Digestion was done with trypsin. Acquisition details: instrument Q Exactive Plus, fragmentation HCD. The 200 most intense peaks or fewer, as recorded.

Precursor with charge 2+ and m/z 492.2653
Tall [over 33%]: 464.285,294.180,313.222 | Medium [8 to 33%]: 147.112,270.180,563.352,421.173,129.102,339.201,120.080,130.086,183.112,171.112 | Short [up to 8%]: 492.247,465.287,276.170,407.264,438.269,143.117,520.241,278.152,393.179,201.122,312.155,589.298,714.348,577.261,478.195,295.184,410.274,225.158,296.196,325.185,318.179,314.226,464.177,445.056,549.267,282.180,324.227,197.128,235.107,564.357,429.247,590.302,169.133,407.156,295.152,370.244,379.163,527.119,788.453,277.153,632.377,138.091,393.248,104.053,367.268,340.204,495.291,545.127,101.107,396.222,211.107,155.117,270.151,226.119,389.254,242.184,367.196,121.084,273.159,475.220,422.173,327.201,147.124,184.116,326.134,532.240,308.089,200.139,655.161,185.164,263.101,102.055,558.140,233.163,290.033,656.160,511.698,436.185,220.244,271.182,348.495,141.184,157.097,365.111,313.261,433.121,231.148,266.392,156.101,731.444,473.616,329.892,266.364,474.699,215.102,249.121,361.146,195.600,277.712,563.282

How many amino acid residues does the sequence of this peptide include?
9 residues.

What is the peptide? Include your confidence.
IGVC(+47.98)VGIFK [0.90]

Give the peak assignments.
y1 147.112, y2 294.180, y3 407.264, y4 464.285, y5 563.352, y5++ 282.180, y6 714.348, b2 171.112, b3 270.180, b4 421.173, b5 520.241, b6 577.261, y1-H2O 129.102, y1-NH3 130.086, y2-H2O 276.170, y2-NH3 277.153, y3-H2O 389.254, a2 143.117, a3 242.184, a4 393.179, a5 492.247, a6 549.267, GV internal 157.097, GVC(+47.98) internal 308.089, GIF internal 318.179, GVC(+47.98)V internal 407.156, imm. K 101.107, imm. F 120.080, imm. F iso1 121.084, b3 iso1 271.182, y2 iso1 295.184, b4 iso1 422.173, y4 iso1 465.287, y5 iso1 564.357

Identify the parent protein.
Ribulose bisphosphate carboxylase/oxygenase activase, chloroplastic (AXG93_3242s1460, A0A176WIP6), residues 314 to 322 (shared; other genes: 1).